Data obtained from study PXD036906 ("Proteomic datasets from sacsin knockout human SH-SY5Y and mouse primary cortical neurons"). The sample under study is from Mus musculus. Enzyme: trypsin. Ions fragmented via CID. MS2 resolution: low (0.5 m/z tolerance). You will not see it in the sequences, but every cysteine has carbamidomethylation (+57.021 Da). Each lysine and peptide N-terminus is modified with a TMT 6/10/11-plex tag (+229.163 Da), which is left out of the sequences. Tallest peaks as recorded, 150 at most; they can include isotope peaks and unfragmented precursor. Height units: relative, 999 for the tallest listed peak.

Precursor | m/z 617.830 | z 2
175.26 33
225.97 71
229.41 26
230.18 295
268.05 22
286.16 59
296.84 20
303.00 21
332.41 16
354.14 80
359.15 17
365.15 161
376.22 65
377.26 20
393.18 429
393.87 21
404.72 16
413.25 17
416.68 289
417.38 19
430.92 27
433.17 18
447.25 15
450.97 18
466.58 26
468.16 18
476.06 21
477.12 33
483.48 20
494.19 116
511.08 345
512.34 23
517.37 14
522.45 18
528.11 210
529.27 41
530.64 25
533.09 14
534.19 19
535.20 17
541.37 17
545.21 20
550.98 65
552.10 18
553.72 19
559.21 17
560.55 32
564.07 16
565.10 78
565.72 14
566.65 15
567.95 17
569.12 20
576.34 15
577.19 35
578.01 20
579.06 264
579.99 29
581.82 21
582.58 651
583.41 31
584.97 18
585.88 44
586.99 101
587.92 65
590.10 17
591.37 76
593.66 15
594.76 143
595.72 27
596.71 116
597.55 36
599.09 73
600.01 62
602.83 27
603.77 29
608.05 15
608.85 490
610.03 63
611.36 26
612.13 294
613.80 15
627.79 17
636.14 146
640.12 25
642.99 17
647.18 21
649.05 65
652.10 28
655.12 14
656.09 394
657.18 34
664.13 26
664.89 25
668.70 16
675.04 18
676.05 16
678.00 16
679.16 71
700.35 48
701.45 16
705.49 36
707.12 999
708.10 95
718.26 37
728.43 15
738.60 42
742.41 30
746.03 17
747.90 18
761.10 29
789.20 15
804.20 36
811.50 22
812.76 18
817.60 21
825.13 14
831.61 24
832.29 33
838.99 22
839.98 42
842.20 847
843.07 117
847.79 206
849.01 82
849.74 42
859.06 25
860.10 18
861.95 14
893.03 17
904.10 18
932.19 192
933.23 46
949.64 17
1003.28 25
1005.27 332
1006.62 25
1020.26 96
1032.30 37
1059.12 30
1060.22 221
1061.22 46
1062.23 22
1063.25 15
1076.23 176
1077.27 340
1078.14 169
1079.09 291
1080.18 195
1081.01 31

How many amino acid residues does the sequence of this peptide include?
Number of residues: 8.

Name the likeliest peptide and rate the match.
YWGAPQQR
Confidence in the match: 0.99

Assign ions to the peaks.
b4 (707.12), y7 (842.20), precursor-H2O^2+ (608.85), b1 (393.18), y6 (656.09), y4-NH3 (511.08), b2 (579.06), b7 (1060.22), y4 (528.11), b6 (932.19), a1 (365.15), b3 (636.14), y7 iso1 (843.07), b4 iso1 (708.10), y5 (599.09), a4 (679.16), b7 iso1 (1061.22), b6 iso1 (933.23), y4 iso1 (529.27), b5 (804.20), y6 iso1 (657.18), b2 iso1 (579.99), y3 (430.92), y2 (303.00)

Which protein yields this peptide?
Peroxisomal membrane protein PEX16 (Pex16, Q91XC9), residues 188 to 195.

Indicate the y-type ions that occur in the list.
y2, y3, y4, y5, y6 and y7.

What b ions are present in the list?
b1, b2, b3, b4, b5, b6 and b7.

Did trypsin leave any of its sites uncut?
Count: 0.